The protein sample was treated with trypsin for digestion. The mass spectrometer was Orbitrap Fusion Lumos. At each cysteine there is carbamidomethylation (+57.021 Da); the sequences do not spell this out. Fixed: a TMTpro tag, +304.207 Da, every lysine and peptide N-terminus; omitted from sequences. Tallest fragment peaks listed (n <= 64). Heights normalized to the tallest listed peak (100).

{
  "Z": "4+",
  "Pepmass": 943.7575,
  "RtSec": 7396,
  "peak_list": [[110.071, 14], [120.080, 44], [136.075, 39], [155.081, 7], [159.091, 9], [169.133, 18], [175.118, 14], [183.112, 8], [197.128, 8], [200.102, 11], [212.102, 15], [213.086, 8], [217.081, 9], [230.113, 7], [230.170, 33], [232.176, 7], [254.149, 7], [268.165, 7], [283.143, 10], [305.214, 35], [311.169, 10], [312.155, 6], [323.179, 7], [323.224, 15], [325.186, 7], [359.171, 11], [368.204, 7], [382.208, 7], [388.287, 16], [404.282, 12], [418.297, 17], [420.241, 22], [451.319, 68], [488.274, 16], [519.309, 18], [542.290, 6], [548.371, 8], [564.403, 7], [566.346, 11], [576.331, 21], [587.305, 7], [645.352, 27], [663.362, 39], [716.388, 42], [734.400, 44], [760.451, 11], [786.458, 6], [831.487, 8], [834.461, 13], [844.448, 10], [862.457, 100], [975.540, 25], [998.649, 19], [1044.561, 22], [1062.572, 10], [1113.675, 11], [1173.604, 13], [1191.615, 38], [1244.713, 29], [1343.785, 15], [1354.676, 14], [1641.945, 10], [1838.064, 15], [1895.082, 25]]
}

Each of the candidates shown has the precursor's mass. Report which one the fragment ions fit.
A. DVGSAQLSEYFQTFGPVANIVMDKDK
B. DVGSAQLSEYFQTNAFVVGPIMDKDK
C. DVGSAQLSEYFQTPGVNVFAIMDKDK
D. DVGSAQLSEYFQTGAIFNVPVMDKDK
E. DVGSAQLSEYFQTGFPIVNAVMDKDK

Candidate A: DVGSAQLSEYFQTFGPVANIVMDKDK. Series b and y, matched ions: 19 for A, 15 for B, 15 for C, 16 for D and 17 for E.

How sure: 0.99
Identified fragments: {"b6": 862.457, "y1": 451.319, "b5": 734.400, "imm. F": 120.080, "b5-H2O": 716.388, "imm. Y": 136.075, "b4": 663.362, "b9": 1191.615, "intact tag": 305.214, "y5": 1244.713, "b4-H2O": 645.352, "b7": 975.540, "y12": 1895.082, "b8-H2O": 1044.561, "b1": 420.241, "b3": 576.331, "y3": 998.649, "PV-CO internal": 169.133, "b2": 519.309, "y6": 1343.785, "QT-H2O internal": 212.102, "y11": 1838.064, "b10": 1354.676, "b9-H2O": 1173.604, "a6": 834.461, "y4": 1113.675, "AQ internal": 200.102, "y2": 566.346, "b6-H2O": 844.448, "y9": 1641.945, "b8": 1062.572, "SE internal": 217.081, "PV internal": 197.128, "GP internal": 155.081, "PVA internal": 268.165, "GPV internal": 254.149, "QT internal": 230.113, "PVAN internal": 382.208, "GPVA internal": 325.186}